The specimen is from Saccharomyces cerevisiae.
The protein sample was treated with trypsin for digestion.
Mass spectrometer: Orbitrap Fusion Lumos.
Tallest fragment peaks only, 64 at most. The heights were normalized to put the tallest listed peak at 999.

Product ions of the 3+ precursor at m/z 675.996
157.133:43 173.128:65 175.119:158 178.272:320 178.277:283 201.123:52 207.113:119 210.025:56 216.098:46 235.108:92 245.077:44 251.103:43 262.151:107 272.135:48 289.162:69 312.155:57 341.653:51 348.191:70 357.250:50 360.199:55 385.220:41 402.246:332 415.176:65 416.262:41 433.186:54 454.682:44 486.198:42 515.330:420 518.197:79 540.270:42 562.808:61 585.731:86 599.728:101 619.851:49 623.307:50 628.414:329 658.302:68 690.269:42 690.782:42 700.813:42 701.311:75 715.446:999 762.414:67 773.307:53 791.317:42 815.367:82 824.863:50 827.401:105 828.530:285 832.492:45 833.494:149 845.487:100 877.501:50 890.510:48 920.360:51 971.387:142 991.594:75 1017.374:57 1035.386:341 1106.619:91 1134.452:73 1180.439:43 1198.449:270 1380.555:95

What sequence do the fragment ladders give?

Converting the precursor at m/z 675.996 (3+) to neutral mass gives 2024.966 Da.

y ions: C-terminus first, starting mass water plus a proton (19.018):
y1 175.119: +156.101 = R
y2 289.162: +114.043 = N
y3 402.246: +113.084 = L/I
y4 515.330: +113.084 = L/I
y5 628.414: +113.084 = L/I
y6 715.446: +87.032 = S
y7 828.530: +113.084 = L/I
y8 991.594: +163.064 = Y
y9 1106.619: +115.025 = D
From the last y ion to the intact peptide (MH+): 919.35 = residues left unassigned

The b series is read from the N-terminus and starts from a proton (1.007):
b 433.186: +432.179 = residues left unassigned
b 690.269: +257.083 = a gap that fits C(+57.02) + P, or E + Q (order open)
b 791.317: +101.048 = T
b 920.360: +129.043 = E
b 1035.386: +115.026 = D
b 1198.449: +163.063 = Y

That gives [432.179][257.083]TEDYLSLLLNR; these steps do not settle the rest. I and L are not distinguished.

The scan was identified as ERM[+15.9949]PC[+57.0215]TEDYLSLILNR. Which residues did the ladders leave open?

- ERM[+15.9949]: calculated 432.179, observed 432.179
- PC[+57.0215]: calculated 257.083, observed 257.083
Its calculated mass is 2024.966 Da, and the precursor gives 2024.966.

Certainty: 99%
Fragment matches:
715.446 → y6
515.330 → y4
1035.386 → b8
402.246 → y3
628.414 → y5
828.530 → y7
1198.449 → b9
175.119 → y1
971.387 → b8-CH4SO
599.728 → b9^2
1380.555 → b11-H2O
1106.619 → y9
518.197 → b8^2
991.594 → y8
1134.452 → b9-CH4SO
289.162 → y2
415.176 → b3-H2O
173.128 → LS-CO internal
1017.374 → b8-H2O
433.186 → b3
773.307 → b6-H2O
201.123 → LS internal
920.360 → b7
272.135 → y2-NH3
245.077 → ED internal
1180.439 → b9-H2O
690.269 → b5
791.317 → b6
690.782 → b11-H2O^2
385.220 → y3-NH3